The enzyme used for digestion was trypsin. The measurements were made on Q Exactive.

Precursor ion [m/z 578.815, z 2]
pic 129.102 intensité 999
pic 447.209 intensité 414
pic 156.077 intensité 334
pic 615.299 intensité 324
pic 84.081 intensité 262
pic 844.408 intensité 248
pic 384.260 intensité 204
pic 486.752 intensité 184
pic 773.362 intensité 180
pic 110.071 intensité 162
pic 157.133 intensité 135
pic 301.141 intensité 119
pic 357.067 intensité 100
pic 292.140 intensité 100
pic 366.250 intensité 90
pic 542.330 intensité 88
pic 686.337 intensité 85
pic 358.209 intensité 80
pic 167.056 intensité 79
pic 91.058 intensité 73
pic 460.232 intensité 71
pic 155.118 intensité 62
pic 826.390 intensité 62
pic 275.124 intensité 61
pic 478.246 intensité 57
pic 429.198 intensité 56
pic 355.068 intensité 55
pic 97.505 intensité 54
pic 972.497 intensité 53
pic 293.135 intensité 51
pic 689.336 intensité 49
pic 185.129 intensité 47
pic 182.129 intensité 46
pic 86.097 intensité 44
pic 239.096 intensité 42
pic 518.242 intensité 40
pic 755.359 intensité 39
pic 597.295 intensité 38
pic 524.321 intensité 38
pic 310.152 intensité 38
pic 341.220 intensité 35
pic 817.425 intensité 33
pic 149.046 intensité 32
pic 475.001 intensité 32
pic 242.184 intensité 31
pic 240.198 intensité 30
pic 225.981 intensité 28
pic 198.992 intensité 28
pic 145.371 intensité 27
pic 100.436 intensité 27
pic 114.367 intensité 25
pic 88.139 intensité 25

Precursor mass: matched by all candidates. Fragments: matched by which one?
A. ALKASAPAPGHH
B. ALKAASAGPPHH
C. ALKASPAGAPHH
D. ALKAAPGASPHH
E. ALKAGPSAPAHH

Best fit: A
Matched b and y ion counts: 13 for A, 10 for B, 10 for C, 8 for D and 9 for E.

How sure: very high, 99%
Peak assignments: y1 156.08, y2 293.14, y4 447.21, y5 518.24, y6 615.30, y7 686.34, y8 773.36, y9 844.41, y10 972.50, y10++ 486.75, b2 185.13, b4 384.26, b6 542.33, y2-H2O 275.12, y4-H2O 429.20, y8-H2O 755.36, y9-H2O 826.39, y10-NH3++ 478.25, b4-H2O 366.25, b6-H2O 524.32, a2 157.13, internal-LK 242.18, internal-PGH 292.14, internal-KASA 358.21, internal-PAPGH 460.23, immonium K-NH3 84.08, immonium L/I 86.10, immonium H 110.07